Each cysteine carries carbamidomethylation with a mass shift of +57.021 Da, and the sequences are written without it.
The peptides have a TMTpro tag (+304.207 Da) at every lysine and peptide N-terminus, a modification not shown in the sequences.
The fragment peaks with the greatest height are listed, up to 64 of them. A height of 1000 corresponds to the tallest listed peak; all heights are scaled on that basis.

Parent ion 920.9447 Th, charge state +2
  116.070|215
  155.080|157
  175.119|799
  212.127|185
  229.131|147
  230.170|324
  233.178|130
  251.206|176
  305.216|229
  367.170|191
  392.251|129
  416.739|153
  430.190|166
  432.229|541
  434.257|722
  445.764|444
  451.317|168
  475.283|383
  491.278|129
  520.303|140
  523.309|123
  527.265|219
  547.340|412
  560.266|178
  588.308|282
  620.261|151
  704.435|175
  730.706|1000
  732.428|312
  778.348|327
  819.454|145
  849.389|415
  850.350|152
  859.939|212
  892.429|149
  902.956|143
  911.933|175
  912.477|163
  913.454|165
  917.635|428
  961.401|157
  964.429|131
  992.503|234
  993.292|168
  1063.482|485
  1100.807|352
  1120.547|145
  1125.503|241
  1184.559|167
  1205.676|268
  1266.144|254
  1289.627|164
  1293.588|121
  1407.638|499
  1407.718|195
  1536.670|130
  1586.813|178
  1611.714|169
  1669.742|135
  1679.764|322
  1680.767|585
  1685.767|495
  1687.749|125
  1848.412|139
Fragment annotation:
ion	m/z
y1	175.119
y7	778.348
y8	849.389
y10	1125.503
y12	1293.588
y14	1407.638
b1	434.257
b2	491.278
b7	992.503
b9	1120.547
y9-NH3	961.401
a3	520.303
parent-H2O^2	911.933
cleaved tag	305.216
Proposed sequence: EGGPAFEAGLCTGDR - secure, 99%
Modified residues: only the fixed ones; Chemical formula: C71[13C]7H122N20[15N]2O27S; Calculated mass: 1839.8746 Da; Bonds covered: 8 of 14; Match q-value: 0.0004; Neutral mass: 1839.875 Da

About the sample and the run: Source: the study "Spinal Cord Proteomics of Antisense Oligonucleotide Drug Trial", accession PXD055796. The sample analysed here came from Homo sapiens. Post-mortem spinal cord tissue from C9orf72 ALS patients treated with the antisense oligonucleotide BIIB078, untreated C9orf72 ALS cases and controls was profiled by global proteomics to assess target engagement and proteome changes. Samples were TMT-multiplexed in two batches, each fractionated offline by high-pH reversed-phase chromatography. Sample conditions: run type: fraction series; material: spinal cord tissue; extract: high-pH reversed-phase peptide fraction; fraction: 49. Digestion protease: trypsin. Which instrument and fragmentation? Orbitrap Astral and HCD.